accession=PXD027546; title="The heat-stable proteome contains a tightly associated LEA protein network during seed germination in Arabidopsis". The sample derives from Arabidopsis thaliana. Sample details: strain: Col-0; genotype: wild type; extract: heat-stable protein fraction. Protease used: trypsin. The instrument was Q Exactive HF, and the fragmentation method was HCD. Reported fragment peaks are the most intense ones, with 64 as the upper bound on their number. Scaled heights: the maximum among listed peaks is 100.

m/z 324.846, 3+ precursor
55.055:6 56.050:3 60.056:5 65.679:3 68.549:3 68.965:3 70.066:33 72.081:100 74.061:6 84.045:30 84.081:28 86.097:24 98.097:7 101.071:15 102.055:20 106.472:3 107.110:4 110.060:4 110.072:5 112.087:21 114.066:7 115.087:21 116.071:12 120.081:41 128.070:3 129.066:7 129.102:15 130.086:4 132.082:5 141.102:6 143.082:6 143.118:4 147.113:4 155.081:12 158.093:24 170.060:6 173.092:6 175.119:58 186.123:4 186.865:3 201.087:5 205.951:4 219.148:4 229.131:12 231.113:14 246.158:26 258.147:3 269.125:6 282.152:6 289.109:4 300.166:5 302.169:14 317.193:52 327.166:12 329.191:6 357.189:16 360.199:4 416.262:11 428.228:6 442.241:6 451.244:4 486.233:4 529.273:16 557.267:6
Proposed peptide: AERAEVAAR (99%)
Chemical formula: C39H69N15O14; Calculated monoisotopic mass: 971.5148 Da; Explained intensity: 56%; Bond coverage: 8 of 8; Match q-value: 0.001
Annotated peaks: imm. V at 72.081, imm. E-18 at 84.045, imm. E at 102.055, imm. R-17 at 112.087, internal AA-28 at 115.087, internal AA at 143.082, y1-17 at 158.093, a2 at 173.092, y1 at 175.119, b2 at 201.087, y2-17 at 229.131, y2 at 246.158, y3-17 at 300.166, y3 at 317.193, a3 at 329.191, b3 at 357.189, y4 at 416.262, b4 at 428.228, y8-18^2 at 442.241, y8^2 at 451.244, internal ERAE at 486.233, a5 at 529.273, b5 at 557.267